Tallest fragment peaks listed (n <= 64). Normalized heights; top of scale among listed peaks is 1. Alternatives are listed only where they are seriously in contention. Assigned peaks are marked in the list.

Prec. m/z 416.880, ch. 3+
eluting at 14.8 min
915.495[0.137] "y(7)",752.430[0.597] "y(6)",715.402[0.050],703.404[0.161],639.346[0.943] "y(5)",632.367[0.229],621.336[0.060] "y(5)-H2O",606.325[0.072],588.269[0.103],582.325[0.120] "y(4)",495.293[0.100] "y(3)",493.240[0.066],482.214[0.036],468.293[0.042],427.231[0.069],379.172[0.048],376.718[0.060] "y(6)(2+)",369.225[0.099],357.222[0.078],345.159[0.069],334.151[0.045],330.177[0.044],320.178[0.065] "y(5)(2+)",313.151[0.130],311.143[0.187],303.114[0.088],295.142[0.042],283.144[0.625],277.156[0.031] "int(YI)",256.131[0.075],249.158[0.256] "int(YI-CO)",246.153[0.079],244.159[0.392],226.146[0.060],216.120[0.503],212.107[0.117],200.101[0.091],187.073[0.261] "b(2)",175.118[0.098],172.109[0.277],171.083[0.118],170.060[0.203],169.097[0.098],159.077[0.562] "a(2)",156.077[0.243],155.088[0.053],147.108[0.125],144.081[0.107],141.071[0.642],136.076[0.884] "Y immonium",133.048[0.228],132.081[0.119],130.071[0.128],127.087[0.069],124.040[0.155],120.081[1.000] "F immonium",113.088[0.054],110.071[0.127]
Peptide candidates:
* GEFYIGSKYK(+57.02) | low, 45%
* GEFYIGSK(+57.02)YK | very low, 30%
* other | very low, 25%
Observed mass: 1247.618 Da

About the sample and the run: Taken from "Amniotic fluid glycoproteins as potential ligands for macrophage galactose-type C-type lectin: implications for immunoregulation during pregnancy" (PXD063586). Sample source (organism): Homo sapiens. Lectin (MGL, WFL, VVL) pull-down from amniotic fluid; TCEP reduction, MMTS alkylation, trypsin digestion; Evosep One with PepSep C18 column (44 or 88 min gradient); Orbitrap Exploris 480, positive mode, DDA top 40, HCD. The sample: material: amniotic fluid. Digestion protease: trypsin. The peptides were measured on Orbitrap Exploris 480.